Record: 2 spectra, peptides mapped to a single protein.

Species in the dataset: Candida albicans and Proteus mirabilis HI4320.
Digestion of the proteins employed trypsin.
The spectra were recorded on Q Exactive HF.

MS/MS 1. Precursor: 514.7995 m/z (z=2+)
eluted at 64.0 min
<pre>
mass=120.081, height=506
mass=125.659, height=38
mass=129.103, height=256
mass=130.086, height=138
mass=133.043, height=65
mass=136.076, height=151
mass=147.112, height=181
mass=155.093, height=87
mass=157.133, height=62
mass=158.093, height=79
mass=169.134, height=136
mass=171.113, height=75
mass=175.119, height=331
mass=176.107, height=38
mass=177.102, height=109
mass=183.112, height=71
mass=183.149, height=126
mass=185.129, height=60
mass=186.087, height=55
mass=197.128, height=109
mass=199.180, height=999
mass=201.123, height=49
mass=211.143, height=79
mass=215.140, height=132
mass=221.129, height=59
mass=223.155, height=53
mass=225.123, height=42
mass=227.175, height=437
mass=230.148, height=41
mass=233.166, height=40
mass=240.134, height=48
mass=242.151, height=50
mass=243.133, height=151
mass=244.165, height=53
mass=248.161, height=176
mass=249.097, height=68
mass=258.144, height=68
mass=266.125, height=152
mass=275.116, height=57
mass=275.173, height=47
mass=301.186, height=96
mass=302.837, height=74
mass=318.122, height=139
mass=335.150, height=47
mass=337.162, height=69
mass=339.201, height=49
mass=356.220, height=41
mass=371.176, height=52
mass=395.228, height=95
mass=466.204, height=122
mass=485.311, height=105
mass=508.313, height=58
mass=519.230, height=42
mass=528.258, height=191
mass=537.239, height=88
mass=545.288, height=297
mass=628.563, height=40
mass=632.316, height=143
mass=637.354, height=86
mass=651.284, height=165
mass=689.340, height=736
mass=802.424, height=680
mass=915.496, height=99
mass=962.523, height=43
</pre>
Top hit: ILIGSPLC[+57.0215]R
ID confidence: firm
Matched peaks:
175.119	y1 +R
335.150	y2 +C[+57.0215]
545.288	y4 +PL
632.316	y5 +S
689.340	y6 +G
802.424	y7 +I
915.496	y8 +L
227.175	b2 +IL
158.093	y1-17
318.122	y2-17
528.258	y4-17
199.180	a2
171.113	internal IG
183.149	internal PL-28
211.143	internal PL
240.134	internal IGS-18
258.144	internal IGS
371.176	internal PLC[+57.0215]
133.043	C(cam) immonium
Likely also present: HQAEANAAIEIFTK (3+, m/z 514.94): y1 147.112, y2 248.161, b2 266.125, b3 337.162, y3 395.228, b4 466.204, y4 508.313, b5 537.239, y5 637.354, b6 651.284

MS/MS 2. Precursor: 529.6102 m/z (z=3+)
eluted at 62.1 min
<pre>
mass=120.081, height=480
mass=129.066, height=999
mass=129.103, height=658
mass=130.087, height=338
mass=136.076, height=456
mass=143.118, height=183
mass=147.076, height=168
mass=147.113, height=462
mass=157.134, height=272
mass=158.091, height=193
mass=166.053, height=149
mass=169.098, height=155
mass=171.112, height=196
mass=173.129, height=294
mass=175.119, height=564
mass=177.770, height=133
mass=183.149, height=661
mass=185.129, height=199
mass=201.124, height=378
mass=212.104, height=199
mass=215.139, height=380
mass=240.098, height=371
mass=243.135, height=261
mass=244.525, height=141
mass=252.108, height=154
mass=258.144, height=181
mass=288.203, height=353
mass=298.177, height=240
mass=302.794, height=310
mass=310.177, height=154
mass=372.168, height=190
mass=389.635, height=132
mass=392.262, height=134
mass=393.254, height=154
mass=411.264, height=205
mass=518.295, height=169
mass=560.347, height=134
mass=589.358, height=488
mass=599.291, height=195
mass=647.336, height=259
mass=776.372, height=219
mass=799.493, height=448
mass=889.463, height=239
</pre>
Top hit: YAHNLVIEETELR
ID confidence: firm
Matched peaks:
175.119	y1 +R
288.203	y2 +L
518.295	y4 +TE
647.336	y5 +E
776.372	y6 +E
889.463	y7 +I
372.168	b3 +YAH
599.291	b5 +NL
158.091	y1-17
136.076	Y immonium

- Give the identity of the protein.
  Protein Mlc (Making large colonies protein) (ROK-family transcriptional regulator) (mlc, B4EVY3, Proteus mirabilis).

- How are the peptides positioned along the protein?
  ILIGSPLCR (335-343), YAHNLVIEETELR (364-376).

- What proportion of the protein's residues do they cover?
  22 out of 403 residues (5%).